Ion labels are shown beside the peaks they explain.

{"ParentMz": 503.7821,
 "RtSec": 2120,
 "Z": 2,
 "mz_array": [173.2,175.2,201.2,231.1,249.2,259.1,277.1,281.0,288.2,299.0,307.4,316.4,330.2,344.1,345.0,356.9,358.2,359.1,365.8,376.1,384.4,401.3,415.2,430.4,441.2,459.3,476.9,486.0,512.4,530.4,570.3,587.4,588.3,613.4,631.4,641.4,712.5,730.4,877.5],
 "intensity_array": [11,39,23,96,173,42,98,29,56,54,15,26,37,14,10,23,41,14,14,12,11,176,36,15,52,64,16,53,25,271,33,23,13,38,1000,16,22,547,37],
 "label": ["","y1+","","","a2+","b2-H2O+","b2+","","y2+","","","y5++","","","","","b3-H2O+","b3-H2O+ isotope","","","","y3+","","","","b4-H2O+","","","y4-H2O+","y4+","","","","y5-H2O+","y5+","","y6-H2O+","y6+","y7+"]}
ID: EFVTELLR
Est. probability: 0.99
Mods: none | Chemical formula: C46H75N11O14 | Precursor mass error: +0.1 ppm | Bond coverage: 7 of 7 | Precursor neutral mass: 1005.550 Da | Residues the ladder does not order: none

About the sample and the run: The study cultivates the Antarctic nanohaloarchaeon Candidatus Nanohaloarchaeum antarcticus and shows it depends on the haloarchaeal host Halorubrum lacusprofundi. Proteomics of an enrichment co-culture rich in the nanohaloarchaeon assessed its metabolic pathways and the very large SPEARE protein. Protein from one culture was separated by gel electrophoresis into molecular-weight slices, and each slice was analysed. Experimental condition: run type: fraction series; organism: Candidatus Nanohaloarchaeum antarcticus with Halorubrum lacusprofundi (enrichment co-culture); material: cells (whole cell protein extract); extract: SDS-PAGE gel slice, in-gel trypsin digest; fraction: gel slice 95-175 kDa. The protein sample was treated with trypsin for digestion. Instrument used: Orbitrap Fusion Lumos. Fragments were measured at unit resolution, so match them within 0.5 m/z.